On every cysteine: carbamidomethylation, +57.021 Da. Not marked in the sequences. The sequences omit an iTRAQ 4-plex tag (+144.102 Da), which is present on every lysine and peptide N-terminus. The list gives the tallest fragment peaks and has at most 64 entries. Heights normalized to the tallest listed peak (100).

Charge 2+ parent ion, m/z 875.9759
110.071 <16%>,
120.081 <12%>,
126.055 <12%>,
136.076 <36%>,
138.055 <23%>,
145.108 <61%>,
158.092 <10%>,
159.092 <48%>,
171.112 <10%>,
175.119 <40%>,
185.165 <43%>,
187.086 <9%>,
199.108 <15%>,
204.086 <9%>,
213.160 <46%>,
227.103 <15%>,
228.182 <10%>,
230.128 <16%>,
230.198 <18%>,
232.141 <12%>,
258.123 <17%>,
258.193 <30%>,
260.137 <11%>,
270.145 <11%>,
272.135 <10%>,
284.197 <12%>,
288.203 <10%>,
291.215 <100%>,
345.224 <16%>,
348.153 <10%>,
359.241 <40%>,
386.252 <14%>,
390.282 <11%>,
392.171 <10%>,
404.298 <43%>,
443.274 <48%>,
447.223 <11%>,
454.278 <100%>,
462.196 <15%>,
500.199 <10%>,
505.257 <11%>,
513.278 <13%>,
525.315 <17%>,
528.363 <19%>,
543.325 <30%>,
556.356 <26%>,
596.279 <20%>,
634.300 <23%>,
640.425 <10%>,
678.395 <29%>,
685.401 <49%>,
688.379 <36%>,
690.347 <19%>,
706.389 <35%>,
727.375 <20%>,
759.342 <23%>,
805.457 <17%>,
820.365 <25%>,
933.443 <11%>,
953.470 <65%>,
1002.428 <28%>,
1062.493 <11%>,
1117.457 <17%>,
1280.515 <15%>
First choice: LQGIEIPEGTDYK, 99%
Elemental formula: C73[13C]6H127N17[15N]2O25
Theoretical neutral mass: 1749.9393 Da
Error: -1.1 ppm
Matched intensity: 38%
Bond coverage: 9 of 12
Protein match: Iron-sulfur cluster co-chaperone protein HscB (Hscb, Q8K3A0)
Protein positions: 143-155
Taxon: Mus musculus
Measured neutral mass: 1749.937 Da
Order taken from the database: P7-E8, G9-D11
Assigned peaks: 291.215: y1; 454.278: y2; 727.375: y5; 953.470: y7; 258.193: b1; 386.252: b2; 443.274: b3; 556.356: b4; 685.401: b5; 230.198: a1; 528.363: a4; 500.199: internal PEGTD; 136.076: imm Y; 145.108: tag ion

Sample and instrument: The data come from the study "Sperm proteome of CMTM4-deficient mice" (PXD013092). Taxonomy: Mus musculus. The sample: material: sperm; itraq mix: Cmtm4 knockout and wild type. The sample was digested using trypsin. Instrument | Q Exactive.